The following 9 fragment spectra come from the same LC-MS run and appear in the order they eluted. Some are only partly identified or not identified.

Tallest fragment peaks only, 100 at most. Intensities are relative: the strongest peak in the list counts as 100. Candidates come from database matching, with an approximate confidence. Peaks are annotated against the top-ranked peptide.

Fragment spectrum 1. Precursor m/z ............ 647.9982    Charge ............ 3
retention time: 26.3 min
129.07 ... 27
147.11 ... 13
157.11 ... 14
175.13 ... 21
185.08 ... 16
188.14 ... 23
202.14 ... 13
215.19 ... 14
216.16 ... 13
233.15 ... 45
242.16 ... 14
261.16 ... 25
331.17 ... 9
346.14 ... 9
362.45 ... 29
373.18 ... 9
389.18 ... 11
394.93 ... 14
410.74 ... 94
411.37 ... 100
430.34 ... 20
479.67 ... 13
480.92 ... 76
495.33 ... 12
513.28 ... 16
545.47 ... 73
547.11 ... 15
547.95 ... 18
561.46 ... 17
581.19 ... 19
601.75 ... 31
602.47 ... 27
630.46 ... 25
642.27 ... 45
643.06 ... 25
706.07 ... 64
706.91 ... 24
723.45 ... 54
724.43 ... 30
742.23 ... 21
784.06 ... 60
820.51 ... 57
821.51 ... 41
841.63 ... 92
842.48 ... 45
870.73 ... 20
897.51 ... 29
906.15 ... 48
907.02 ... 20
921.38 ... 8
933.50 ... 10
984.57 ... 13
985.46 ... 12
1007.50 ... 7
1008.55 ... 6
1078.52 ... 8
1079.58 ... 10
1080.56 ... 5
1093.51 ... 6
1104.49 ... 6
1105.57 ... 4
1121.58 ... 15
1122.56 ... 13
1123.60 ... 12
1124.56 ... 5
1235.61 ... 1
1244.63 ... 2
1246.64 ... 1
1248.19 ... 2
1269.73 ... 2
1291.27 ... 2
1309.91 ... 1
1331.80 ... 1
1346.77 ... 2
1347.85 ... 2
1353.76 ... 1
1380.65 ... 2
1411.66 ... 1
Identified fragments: 157.11 (y1-H2O), 175.13 (y1), 185.08 (b2-NH3), 202.14 (b2), 242.16 (b3-NH3), 346.14 (b4), 362.45 (y7²⁺), 410.74 (y8²⁺), 479.67 (y9²⁺), 495.33 (y5-H2O or y14³⁺), 513.28 (y5), 561.46 (b11²⁺), 706.07 (b14-H2O²⁺), 723.45 (y7), 724.43 (y7 13C), 742.23 (y14²⁺), 820.51 (y8), 841.63 (y16²⁺), 870.73 (y17²⁺), 984.57 (b10), 1093.51 (a11), 1104.49 (b11-NH3), 1105.57 (b11-NH3 13C), 1121.58 (b11), 1122.56 (b11 13C), 1244.63 (y12)
Top candidate: SNGSLHTLACHPPLSPGPR with an M+1 precursor - secure, 99%

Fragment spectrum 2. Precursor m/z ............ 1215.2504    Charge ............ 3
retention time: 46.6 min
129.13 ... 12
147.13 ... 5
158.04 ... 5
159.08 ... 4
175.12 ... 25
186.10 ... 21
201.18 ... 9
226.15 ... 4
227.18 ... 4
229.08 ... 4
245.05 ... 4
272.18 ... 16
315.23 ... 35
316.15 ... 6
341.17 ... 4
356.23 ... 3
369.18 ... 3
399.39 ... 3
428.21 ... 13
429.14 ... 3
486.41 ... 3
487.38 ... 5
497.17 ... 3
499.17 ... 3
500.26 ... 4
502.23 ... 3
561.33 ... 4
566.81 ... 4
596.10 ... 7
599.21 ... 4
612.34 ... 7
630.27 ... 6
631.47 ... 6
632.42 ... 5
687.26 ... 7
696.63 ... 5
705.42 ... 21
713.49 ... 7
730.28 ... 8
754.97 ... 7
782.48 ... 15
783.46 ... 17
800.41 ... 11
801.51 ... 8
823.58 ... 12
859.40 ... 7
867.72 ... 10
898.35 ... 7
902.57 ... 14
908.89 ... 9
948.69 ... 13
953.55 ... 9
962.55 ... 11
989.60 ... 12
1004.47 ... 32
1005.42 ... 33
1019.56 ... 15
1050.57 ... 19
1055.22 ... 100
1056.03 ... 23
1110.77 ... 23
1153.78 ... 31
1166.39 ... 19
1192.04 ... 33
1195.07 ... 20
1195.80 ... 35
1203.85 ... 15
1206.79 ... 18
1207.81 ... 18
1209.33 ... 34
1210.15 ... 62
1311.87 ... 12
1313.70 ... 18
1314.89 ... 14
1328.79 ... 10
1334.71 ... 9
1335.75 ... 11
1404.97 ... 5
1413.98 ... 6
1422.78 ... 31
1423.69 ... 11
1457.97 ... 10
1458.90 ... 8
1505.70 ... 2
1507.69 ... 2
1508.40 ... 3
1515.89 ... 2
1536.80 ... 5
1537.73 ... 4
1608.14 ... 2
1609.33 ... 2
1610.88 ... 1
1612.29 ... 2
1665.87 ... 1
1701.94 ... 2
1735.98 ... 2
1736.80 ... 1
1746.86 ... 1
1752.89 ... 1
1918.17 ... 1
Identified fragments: 175.12 (y1), 186.10 (b2), 272.18 (y2-H2O), 315.23 (b3), 428.21 (b4), 429.14 (b4 13C), 497.17 (b5-H2O), 561.33 (y5), 566.81 (y11²⁺), 612.34 (b6-H2O), 630.27 (b6), 687.26 (y7-H2O), 705.42 (y7), 782.48 (b8-H2O), 783.46 (b8-NH3), 800.41 (b8), 948.69 (y27³⁺), 1004.47 (y10), 1005.42 (y29³⁺), 1192.04 (b22²⁺), 1195.07 (y23²⁺), 1209.33 (parent-H2O³⁺), 1457.97 (y28²⁺), 1608.14 (y31²⁺)
Top candidate: NAEISDVAPVEETRELSPEQSTAGKPSDGSSALDR with an M+1 precursor - favoured, 70%; else NAEISDVAPVEETRELSPEQ[Deamidated]STAGKPSDGSSALDR - outside chance, 20%
Either deamidation, or the instrument picked a heavier isotope.

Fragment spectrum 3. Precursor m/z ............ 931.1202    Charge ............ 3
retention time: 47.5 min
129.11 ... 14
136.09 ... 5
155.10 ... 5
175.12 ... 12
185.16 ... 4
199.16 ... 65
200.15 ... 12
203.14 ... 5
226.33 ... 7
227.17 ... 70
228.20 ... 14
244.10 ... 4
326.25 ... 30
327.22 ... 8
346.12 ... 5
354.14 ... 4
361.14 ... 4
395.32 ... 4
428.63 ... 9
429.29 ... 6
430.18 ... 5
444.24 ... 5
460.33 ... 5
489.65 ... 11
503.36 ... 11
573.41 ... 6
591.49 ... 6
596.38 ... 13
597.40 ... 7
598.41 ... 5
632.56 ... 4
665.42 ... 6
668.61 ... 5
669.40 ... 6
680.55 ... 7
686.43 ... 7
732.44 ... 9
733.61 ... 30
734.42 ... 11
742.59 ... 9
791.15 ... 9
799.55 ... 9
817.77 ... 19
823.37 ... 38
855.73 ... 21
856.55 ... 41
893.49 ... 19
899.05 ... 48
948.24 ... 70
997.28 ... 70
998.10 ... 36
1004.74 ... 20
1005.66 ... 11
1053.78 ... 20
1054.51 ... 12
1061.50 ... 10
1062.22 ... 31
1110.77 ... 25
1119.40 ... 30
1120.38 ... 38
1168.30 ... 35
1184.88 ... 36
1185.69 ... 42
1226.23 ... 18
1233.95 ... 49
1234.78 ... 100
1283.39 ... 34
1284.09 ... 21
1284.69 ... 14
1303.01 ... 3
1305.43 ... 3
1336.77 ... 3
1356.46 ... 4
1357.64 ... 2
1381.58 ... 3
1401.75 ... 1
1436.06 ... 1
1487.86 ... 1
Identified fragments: 175.12 (y1), 199.16 (a2), 227.17 (b2), 326.25 (b3), 428.63 (y7²⁺ or b8²⁺), 503.36 (y4), 591.49 (y10²⁺), 632.56 (y17-H3PO4³⁺), 669.40 (b6-NH3), 686.43 (b6), 742.59 (y13-H3PO4²⁺ or y6-NH3), 791.15 (y13²⁺), 799.55 (b7), 855.73 (y14²⁺ or y22³⁺), 856.55 (y7 or b8), 893.49 (y23³⁺), 948.24 (y17-H3PO4²⁺), 997.28 (y17²⁺), 1004.74 (y18-H3PO4²⁺), 1053.78 (y18²⁺), 1054.51 (a10), 1061.50 (y19-H3PO4²⁺), 1110.77 (y19²⁺), 1119.40 (y20-H3PO4²⁺), 1168.30 (y20²⁺), 1184.88 (y21-H3PO4²⁺), 1233.95 (y21²⁺), 1283.39 (y22²⁺)
Top candidate: LIVMDNLGPEQERDTGS[Phospho]PQKSLQR - probable, 90%; else LIVMDNLGPEQERDT[Phospho]GSPQKSLQR - outside chance, 5%
Too few site-determining ions to place the modification firmly.

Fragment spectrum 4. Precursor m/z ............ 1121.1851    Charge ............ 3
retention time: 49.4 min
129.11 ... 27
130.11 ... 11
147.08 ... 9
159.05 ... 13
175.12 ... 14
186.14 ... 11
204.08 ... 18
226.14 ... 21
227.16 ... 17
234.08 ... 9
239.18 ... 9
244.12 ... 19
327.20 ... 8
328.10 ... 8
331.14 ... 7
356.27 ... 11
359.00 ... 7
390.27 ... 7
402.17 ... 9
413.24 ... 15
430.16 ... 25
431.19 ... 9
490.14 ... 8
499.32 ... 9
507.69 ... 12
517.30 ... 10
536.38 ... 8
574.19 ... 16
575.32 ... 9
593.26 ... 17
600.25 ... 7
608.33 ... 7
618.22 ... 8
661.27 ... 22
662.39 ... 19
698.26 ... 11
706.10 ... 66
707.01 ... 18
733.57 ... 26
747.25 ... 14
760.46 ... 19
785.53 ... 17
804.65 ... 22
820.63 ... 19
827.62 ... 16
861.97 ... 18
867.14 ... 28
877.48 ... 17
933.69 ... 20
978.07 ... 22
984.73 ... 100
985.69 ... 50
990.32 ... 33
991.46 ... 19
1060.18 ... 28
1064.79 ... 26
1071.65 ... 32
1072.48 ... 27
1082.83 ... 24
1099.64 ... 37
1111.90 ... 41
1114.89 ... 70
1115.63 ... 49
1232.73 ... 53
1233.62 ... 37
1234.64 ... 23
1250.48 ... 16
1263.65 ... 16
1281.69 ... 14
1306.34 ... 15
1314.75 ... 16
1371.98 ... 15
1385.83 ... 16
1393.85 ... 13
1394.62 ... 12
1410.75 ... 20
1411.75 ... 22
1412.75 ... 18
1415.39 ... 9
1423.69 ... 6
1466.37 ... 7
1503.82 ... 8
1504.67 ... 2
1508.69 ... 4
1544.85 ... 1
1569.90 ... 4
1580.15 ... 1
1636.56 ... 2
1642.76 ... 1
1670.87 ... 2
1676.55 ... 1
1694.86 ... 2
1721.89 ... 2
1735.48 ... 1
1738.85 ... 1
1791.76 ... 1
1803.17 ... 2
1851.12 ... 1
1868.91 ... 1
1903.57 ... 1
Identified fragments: 129.11 (y1-H2O), 147.08 (y1), 159.05 (imm(W)), 186.14 (y2-H2O), 204.08 (y2), 226.14 (b2-H2O), 239.18 (y4²⁺), 244.12 (b2), 331.14 (y6²⁺), 390.27 (y3), 402.17 (a3), 430.16 (b3), 517.30 (b4), 574.19 (y5), 593.26 (y11²⁺), 600.25 (b5-H2O), 618.22 (b5), 661.27 (y6), 785.53 (y15²⁺), 877.48 (y17²⁺), 978.07 (y28³⁺), 990.32 (b8), 991.46 (b8 13C), 1072.48 (y10), 1082.83 (y30³⁺), 1099.64 (y21²⁺), 1114.89 (parent-H2O³⁺), 1250.48 (y24²⁺), 1314.75 (y25²⁺ or y12), 1371.98 (y26²⁺), 1411.75 (y13), 1412.75 (y13 13C), 1466.37 (y28²⁺), 1791.76 (b16), 1868.91 (y18)
Top candidate: DKWSTDQEDGSDQDLAGTPELGPQ[Deamidated]KSPSWGK with an M+1 precursor - uncertain, 40%; else DKWSTDQEDGSDQDLAGTPELGPQKSPSWGK with an M+2 precursor - outside chance, 35%; else DKWSTDQ[Deamidated]EDGSDQDLAGTPELGPQKSPSWGK with an M+1 precursor - outside chance, 10%; else other - outside chance, 15%
Either deamidation, or the instrument picked a heavier isotope.

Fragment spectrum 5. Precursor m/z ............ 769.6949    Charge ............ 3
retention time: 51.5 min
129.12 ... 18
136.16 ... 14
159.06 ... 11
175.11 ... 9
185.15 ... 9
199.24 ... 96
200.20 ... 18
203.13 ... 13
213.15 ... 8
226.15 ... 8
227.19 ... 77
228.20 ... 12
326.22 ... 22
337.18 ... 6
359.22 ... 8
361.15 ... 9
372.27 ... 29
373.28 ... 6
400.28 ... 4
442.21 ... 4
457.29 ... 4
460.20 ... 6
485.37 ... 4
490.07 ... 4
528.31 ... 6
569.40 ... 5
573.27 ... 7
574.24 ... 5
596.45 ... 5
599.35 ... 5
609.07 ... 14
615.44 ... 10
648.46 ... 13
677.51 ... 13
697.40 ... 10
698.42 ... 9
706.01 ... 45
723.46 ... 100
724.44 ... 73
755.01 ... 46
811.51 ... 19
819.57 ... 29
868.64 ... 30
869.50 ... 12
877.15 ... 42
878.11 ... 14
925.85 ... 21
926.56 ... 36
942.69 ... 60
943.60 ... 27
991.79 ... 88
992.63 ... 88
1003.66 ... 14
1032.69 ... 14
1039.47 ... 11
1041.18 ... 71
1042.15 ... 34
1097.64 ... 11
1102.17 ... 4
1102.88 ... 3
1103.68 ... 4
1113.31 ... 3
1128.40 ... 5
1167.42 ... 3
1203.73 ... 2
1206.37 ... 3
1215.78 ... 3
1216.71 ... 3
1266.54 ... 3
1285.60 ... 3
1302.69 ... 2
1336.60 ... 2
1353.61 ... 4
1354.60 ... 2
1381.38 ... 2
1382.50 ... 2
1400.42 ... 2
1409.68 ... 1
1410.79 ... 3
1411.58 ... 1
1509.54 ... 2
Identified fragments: 129.12 (y1-H2O), 199.24 (a2), 227.19 (b2), 326.22 (b3), 372.27 (y3), 373.28 (y3 13C), 457.29 (b4), 596.45 (y5), 599.35 (y6-H3PO4), 677.51 (y12-H3PO4²⁺ or y11²⁺), 697.40 (y6), 706.01 (y13-H3PO4²⁺), 755.01 (y13²⁺), 811.51 (y14²⁺), 819.57 (y15-H3PO4²⁺), 868.64 (y15²⁺), 877.15 (y16-H3PO4²⁺), 925.85 (y16²⁺), 942.69 (y17-H3PO4²⁺), 991.79 (y17²⁺), 1041.18 (y18²⁺), 1097.64 (y19²⁺ or y9), 1353.61 (y12-H3PO4), 1354.60 (y11), 1410.79 (y13-H3PO4)
Top candidate: LIVMDNLGPEQERDTGS[Phospho]PQK - probable, 95%

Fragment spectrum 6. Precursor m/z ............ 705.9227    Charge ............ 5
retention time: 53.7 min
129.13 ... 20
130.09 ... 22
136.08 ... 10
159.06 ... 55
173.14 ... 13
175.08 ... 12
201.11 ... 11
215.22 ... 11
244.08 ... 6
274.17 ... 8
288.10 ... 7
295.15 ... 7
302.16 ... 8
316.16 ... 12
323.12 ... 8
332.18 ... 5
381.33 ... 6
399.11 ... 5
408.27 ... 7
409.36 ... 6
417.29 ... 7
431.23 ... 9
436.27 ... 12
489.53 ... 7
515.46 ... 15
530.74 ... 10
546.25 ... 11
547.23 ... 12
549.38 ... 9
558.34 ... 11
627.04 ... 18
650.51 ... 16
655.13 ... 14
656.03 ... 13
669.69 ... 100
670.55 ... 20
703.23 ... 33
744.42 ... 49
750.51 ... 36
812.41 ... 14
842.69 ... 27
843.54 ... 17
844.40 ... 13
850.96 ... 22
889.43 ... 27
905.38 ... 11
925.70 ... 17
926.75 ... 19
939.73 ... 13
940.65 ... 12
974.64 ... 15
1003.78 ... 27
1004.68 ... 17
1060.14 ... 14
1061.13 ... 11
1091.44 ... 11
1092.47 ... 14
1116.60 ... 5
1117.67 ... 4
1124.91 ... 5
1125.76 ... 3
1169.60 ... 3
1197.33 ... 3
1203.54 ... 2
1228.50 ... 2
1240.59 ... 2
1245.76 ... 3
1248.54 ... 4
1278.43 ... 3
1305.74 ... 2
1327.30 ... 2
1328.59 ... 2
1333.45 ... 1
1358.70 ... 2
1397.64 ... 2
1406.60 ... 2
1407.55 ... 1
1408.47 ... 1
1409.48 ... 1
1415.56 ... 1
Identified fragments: 159.06 (imm(W)), 173.14 (a2), 175.08 (y1), 201.11 (b2), 302.16 (a3), 381.33 (y6²⁺), 489.53 (y8²⁺), 558.34 (b5), 627.04 (y17³⁺), 669.69 (y19³⁺), 744.42 (y6-NH3 or y21-H2O³⁺), 750.51 (y21³⁺), 850.96 (y23³⁺), 889.43 (y24³⁺), 1091.44 (b10), 1092.47 (y9), 1124.91 (y21²⁺), 1397.64 (y12), 1406.60 (b12), 1407.55 (b12 13C)
Top candidate: LSENNCSLDDWEIGAGHLSSSAFN[Deamidated]SEKNESKR - uncertain, 45%; else LSENNCSLDDWEIGAGHLSSSAFNSEKN[Deamidated]ESKR - outside chance, 30%; else LSEN[Deamidated]NCSLDDWEIGAGHLSSSAFNSEKNESKR - outside chance, 5%; else LSENN[Deamidated]CSLDDWEIGAGHLSSSAFNSEKNESKR - outside chance, 5%; else other - outside chance, 15%
Too few site-determining ions to place the modification firmly.

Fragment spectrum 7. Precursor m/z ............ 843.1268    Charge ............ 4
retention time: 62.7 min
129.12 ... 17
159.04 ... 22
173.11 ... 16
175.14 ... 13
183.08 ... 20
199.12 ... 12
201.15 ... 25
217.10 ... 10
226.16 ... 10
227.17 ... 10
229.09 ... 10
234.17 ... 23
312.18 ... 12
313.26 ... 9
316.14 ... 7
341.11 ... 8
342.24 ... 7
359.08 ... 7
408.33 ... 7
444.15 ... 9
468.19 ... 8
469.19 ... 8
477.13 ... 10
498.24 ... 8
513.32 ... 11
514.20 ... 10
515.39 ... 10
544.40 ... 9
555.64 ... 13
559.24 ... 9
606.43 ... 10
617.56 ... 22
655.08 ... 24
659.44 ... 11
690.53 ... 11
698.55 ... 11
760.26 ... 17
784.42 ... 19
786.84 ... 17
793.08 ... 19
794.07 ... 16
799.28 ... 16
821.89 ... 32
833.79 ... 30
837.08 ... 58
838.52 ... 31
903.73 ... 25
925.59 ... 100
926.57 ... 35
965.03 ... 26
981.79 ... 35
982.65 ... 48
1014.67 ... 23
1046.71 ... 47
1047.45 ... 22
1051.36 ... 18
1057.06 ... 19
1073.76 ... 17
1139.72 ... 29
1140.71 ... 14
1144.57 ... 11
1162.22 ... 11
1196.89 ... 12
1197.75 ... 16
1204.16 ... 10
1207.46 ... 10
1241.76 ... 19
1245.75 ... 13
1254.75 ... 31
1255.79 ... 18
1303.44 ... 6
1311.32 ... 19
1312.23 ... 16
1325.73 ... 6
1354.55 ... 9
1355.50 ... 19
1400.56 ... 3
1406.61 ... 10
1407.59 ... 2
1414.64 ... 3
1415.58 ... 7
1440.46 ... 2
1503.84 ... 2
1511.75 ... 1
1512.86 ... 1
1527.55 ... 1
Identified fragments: 129.12 (y1-H2O), 159.04 (imm(W)), 173.11 (a2), 183.08 (b2-H2O), 201.15 (b2), 217.10 (y2-NH3), 234.17 (y2), 312.18 (b3-H2O), 444.15 (b4), 468.19 (y8²⁺), 477.13 (y4), 559.24 (b5), 617.56 (y18³⁺), 760.26 (y21³⁺), 837.08 (y23³⁺), 838.52 (parent-H2O⁴⁺), 903.73 (y25³⁺), 925.59 (y18²⁺), 981.79 (y19²⁺), 1046.71 (y20²⁺), 1139.72 (y21²⁺), 1144.57 (b22²⁺), 1245.75 (y23-H2O²⁺), 1254.75 (y23²⁺), 1311.32 (y24²⁺), 1354.55 (y25²⁺), 1406.61 (y26²⁺), 1414.64 (y13)
Top candidate: LSENN[Deamidated]CSLDDWEIGAGHLSSSAFNSEKNESK - favoured, 80%; else LSEN[Deamidated]NCSLDDWEIGAGHLSSSAFNSEKNESK - outside chance, 10%
Too few site-determining ions to place the modification firmly.

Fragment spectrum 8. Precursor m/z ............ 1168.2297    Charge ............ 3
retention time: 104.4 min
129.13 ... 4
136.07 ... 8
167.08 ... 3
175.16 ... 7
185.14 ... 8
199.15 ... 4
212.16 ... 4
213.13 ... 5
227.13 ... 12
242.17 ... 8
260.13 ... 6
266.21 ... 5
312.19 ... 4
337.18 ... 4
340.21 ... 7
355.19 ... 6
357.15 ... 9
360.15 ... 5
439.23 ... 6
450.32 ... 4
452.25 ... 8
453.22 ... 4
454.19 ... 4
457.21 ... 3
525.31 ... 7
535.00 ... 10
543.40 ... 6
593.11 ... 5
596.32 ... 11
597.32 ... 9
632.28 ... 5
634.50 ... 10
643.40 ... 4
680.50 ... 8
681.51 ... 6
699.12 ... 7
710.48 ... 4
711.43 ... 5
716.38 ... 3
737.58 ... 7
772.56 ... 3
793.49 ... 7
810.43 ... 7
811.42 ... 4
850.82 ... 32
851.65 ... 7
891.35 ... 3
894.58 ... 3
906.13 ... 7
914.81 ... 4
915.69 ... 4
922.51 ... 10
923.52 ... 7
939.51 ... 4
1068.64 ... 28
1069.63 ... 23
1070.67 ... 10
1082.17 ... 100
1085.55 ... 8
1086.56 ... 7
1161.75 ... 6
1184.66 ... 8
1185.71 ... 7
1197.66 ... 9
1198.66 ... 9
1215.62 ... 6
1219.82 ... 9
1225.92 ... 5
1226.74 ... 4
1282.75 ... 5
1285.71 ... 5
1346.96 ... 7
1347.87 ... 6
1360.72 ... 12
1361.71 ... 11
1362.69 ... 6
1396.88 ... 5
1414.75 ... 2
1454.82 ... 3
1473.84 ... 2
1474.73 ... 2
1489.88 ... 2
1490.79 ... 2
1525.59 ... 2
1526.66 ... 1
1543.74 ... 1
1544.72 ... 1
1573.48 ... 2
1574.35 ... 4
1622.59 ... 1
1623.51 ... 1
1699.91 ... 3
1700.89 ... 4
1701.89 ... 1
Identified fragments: 136.07 (imm(Y)), 175.16 (y1), 242.17 (b3-H2O), 260.13 (b3), 357.15 (b4), 450.32 (y3), 454.19 (b5), 525.31 (b6), 596.32 (b7), 710.48 (y5), 711.43 (b8), 810.43 (b9), 811.42 (b9 13C), 850.82 (y13²⁺), 939.51 (b10), 1069.63 (y8), 1070.67 (y8 13C), 1082.17 (y27³⁺), 1161.75 (y18²⁺), 1198.66 (y9), 1282.75 (y20²⁺), 1361.71 (y10), 1362.69 (y10 13C), 1396.88 (y22²⁺), 1474.73 (y11), 1489.88 (y24²⁺), 1544.72 (b15), 1700.89 (y13), 1701.89 (y13 13C)
Top candidate: GSDPPAADVEIEYVTEEPEIYEPN[Deamidated]FIFFKR - uncertain, 55%; else GSDPPAADVEIEYVTEEPEIYEPNFIFFKR with an M+1 precursor - outside chance, 5%; else other - uncertain, 40%
Either deamidation, or the instrument picked a heavier isotope.

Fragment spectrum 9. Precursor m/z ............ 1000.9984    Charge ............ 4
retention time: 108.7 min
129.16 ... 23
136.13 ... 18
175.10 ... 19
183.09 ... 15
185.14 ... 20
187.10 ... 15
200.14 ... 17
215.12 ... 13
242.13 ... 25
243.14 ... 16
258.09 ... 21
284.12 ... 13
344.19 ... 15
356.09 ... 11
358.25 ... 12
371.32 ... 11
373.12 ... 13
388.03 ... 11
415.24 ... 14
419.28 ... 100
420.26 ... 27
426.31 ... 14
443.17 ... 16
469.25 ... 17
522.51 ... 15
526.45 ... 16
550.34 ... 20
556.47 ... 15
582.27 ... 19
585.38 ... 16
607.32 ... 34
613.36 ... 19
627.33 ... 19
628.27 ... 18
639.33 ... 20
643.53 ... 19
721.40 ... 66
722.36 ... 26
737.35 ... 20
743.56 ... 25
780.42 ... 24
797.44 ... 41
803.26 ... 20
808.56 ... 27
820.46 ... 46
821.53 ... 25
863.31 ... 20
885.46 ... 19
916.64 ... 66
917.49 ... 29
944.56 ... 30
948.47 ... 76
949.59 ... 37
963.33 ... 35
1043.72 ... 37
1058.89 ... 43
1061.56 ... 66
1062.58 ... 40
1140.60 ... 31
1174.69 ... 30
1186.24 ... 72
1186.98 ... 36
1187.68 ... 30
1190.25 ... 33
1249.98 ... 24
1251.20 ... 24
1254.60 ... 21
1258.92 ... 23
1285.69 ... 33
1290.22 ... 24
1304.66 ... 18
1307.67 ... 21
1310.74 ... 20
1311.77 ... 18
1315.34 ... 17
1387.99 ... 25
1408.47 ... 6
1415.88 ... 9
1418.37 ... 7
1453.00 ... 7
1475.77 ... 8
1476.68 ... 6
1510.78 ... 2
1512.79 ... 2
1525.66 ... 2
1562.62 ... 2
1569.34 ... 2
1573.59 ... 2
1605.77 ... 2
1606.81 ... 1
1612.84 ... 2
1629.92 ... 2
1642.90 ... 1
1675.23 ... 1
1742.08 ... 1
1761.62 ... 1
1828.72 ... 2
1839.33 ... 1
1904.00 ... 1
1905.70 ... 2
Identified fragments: 175.10 (y1), 185.14 (b2), 242.13 (b3), 419.28 (y3), 420.26 (y3 13C), 522.51 (b11²⁺ or y9-H2O²⁺), 550.34 (y4), 607.32 (y5), 627.33 (b7), 721.40 (y6), 722.36 (y6 13C), 743.56 (b16²⁺), 780.42 (b9-NH3), 797.44 (b9), 820.46 (y7), 821.53 (y7 13C), 944.56 (b10), 948.47 (y8), 949.59 (y8 13C), 1043.72 (b11 or y9-H2O), 1061.56 (y9), 1062.58 (y9 13C), 1174.69 (y10), 1186.24 (y22²⁺), 1187.68 (b13), 1285.69 (y11-H2O), 1475.77 (y13), 1476.68 (y13 13C), 1629.92 (b18)
Top candidate: LAGGNDVGIFVSGVQAGSPADGQGIQEGDEILQVNGMPFR with an M+1 precursor - probable, 95%

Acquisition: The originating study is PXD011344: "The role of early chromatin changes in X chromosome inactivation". Sampled organism(s): Mus musculus. Conditions of this sample: strain: TX1072 female embryonic stem cell line or derived clone; material: embryonic stem cell nuclear extract; extract: anti-FLAG immunoprecipitation, on-bead digest. The peptides result from digestion with trypsin. The mass spectrometer used was Orbitrap Fusion, with HCD as the fragmentation method. Fragment m/z values are accurate only to about 0.5.